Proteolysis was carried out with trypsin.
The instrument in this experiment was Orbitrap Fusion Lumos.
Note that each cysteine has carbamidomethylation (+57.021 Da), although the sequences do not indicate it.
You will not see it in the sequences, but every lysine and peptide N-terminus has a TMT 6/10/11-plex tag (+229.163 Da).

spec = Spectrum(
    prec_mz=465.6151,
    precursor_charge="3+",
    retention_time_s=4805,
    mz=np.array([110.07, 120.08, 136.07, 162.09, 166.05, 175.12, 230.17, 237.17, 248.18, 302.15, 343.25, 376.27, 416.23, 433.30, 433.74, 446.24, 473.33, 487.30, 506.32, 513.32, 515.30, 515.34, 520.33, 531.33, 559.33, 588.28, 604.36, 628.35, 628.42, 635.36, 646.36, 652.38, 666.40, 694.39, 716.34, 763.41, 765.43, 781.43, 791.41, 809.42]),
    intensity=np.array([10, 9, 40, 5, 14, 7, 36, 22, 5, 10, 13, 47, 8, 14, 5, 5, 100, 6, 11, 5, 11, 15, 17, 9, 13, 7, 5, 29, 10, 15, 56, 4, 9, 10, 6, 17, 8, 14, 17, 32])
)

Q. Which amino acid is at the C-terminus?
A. That is lysine (K).

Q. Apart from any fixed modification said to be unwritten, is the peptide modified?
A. No, none to report.

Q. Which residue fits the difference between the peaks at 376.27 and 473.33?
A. Taking the difference yields 97.06, in agreement with proline (P), residue mass 97.05.

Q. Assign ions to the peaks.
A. Imm-Y = 136.07, whole tag = 230.17, y2++ = 237.17, y1 = 376.27, b2 = 446.24, y2 = 473.33, a3 = 531.33, b3 = 559.33, b4-H2O = 628.35, b4 = 646.36, a5 = 781.43, b5-H2O = 791.41, b5 = 809.42

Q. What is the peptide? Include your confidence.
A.
#1 ESLSYIPK (99%)